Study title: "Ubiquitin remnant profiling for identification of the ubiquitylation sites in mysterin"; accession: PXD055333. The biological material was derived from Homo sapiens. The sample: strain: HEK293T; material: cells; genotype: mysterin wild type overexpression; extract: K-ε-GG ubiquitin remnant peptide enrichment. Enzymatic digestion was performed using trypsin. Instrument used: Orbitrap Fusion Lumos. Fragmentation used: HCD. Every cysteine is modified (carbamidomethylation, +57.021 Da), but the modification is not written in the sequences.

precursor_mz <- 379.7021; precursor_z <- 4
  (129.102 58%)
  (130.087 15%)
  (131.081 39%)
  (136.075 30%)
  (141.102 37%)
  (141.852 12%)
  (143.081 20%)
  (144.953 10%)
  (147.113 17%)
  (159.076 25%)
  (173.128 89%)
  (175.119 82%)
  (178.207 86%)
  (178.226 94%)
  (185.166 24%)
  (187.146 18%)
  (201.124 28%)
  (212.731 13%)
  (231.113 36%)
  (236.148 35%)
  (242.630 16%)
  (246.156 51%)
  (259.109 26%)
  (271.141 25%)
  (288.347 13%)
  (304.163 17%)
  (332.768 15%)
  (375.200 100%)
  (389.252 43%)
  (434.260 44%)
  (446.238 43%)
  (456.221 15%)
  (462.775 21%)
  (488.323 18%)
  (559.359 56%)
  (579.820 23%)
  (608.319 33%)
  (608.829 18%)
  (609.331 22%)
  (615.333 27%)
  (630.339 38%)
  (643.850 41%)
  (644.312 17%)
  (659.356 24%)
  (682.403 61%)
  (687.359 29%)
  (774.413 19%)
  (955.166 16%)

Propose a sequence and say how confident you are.
AASAAREELK(gg)EAR
P(correct): 99%

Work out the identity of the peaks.
375.200 y3, 175.119 y1, 246.156 y2, 643.850 y10++, 687.359 y11++, 143.081 b2

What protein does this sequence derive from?
Lamin-B2 (LMNB2, Q03252), residues 299 to 311.